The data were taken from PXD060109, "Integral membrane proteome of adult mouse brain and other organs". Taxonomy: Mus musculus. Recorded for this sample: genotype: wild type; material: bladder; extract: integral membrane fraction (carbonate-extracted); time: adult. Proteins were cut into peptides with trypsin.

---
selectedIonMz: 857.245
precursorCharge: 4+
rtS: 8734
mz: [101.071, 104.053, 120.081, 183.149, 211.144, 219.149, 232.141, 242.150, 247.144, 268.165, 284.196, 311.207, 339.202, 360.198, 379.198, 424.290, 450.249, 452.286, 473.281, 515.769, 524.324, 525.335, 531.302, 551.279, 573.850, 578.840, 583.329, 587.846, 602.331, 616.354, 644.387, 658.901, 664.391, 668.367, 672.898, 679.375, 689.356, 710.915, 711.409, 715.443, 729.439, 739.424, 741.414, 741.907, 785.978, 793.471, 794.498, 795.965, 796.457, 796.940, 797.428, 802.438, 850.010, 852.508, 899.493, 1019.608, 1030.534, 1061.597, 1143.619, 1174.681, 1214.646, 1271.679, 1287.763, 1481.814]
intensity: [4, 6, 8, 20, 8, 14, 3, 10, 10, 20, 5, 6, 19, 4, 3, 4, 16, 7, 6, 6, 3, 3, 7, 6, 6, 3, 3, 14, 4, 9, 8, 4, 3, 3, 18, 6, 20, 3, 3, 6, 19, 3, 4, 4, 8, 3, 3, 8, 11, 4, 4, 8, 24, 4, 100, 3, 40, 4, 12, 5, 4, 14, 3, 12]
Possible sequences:
1) VFPPNLEKPTLAIIGLIQPLGAIMPISELQGR (confidence 0.99)
Mods: none
Intensity explained: 68%
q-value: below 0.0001
Species: Mus musculus
Precursor neutral mass: 3424.951 Da
Order not fixed by the main ion series: V1-F2, P3-L6, K8-I13, I14-G15, I17-Q18, P19-L20, G31-R32
Peak labels:
* 101.071 = imm Q
* 104.053 = imm M
* 120.081 = imm F
* 183.149 = int. PL-CO
* 211.144 = int. PL
* 219.149 = a2
* 232.141 = y2
* 242.150 = int. IQ
* 247.144 = b2
* 268.165 = int. PLG
* 284.196 = int. IIG
* 339.202 = int. IQP
* 360.198 = y3
* 450.249 = y8++
* 452.286 = int. LIQP
* 473.281 = y4
* 515.769 = y9++
* 551.279 = int. PPNLE
* 583.329 = int. PLGAIM
* 602.331 = y5
* 668.367 = b6
* 679.375 = int. PPNLEK
* 689.356 = y6
* 710.915 = b13++
* 741.414 = y14++
* 795.965 = b15++
* 797.428 = b7
* 802.438 = y7
* 852.508 = b16++
* 899.493 = y8
* 1030.534 = y9
* 1143.619 = y10
* 1214.646 = y11
* 1271.679 = y12
* 1481.814 = y14